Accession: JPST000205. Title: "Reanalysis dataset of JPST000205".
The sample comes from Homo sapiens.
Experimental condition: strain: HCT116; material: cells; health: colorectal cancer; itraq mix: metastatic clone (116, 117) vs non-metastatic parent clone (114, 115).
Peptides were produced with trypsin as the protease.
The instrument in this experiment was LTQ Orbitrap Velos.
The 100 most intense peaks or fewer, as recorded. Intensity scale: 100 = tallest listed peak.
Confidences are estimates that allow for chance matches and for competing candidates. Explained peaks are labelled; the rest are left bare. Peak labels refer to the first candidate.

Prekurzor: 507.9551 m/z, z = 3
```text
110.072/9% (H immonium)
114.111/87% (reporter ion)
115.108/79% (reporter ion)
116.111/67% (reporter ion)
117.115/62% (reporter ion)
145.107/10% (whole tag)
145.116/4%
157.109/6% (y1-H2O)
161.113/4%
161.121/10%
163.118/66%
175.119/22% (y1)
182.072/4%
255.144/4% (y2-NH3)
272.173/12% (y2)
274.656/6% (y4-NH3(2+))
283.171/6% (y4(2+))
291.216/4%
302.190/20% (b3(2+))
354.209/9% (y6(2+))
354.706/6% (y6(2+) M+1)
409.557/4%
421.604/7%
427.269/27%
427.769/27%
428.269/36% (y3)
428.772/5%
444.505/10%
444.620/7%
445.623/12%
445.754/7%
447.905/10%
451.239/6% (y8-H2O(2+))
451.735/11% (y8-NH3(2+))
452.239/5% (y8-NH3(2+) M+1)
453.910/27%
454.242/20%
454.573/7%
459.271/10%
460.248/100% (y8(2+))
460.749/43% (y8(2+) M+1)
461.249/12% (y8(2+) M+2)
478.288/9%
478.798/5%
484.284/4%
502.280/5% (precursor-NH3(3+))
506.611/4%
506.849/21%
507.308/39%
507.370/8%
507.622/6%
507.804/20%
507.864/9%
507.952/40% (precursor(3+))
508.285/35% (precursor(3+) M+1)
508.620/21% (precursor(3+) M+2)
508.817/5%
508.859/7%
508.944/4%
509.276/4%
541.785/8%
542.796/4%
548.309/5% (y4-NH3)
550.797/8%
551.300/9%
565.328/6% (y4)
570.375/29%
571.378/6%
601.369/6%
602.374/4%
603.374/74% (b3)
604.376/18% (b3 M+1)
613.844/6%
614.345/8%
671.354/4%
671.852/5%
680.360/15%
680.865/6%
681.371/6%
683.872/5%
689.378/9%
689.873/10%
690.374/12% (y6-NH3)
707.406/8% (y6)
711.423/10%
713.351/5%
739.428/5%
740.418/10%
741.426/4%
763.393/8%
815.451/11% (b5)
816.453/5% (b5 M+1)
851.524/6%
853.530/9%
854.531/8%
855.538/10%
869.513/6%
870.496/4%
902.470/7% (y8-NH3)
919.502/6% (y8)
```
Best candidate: [iTRAQ4plex]-K[iTRAQ4plex]ADPDAAHRPR (0.99)
PTMs: an iTRAQ 4-plex tag on the N-terminus and an iTRAQ 4-plex tag on K1; Precursor mass error: +1.3 ppm; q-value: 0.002; Source protein: RNA demethylase ALKBH5 (ALKBH5, Q6P6C2); Protein positions: 328-338; Protein's organism: Homo sapiens; Neutral mass: 1520.843 Da